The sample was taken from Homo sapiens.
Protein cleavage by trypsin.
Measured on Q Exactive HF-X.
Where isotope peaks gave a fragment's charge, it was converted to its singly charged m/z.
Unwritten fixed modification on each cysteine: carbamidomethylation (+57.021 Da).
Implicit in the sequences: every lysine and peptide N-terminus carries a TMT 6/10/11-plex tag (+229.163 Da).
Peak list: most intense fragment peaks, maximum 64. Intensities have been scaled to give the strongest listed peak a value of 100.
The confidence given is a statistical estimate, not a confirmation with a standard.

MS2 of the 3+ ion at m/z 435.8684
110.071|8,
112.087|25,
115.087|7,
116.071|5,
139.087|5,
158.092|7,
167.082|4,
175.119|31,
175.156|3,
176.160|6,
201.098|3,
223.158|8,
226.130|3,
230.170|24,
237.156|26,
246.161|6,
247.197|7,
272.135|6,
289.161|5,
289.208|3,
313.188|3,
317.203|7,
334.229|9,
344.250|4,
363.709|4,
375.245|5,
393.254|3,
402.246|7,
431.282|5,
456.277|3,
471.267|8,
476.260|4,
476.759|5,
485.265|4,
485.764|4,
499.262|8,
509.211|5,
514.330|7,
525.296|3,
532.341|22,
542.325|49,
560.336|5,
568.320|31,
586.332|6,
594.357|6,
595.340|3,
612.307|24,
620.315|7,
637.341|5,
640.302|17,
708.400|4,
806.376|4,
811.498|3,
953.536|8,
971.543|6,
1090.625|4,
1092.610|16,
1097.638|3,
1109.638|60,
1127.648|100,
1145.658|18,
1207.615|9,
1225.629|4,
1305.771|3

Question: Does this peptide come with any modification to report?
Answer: Yes, namely phosphorylation on S3 and phosphorylation on S5.

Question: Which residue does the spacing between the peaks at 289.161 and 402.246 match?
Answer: The gap amounts to 113.085; the matching residue is leucine or isoleucine (L/I) at residue mass 113.084.

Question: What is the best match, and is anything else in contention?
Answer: SRS[+79.9663]PS[+79.9663]LNR
Estimated confidence: 0.99

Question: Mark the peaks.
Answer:
m/z 112.087: R-NH3 immonium
m/z 158.092: y1-NH3+
m/z 175.119: y1+
m/z 230.170: intact tag
m/z 237.156: b2++
m/z 272.135: y2-NH3+
m/z 289.161: y2+
m/z 289.208: a1+
m/z 317.203: b1+
m/z 402.246: y3+
m/z 456.277: b2-NH3+
m/z 471.267: y4-H3PO4+
m/z 542.325: b3-H3PO4+
m/z 568.320: y5-H3PO4+
m/z 612.307: a3+
m/z 640.302: b3+
m/z 806.376: b5-H3PO4+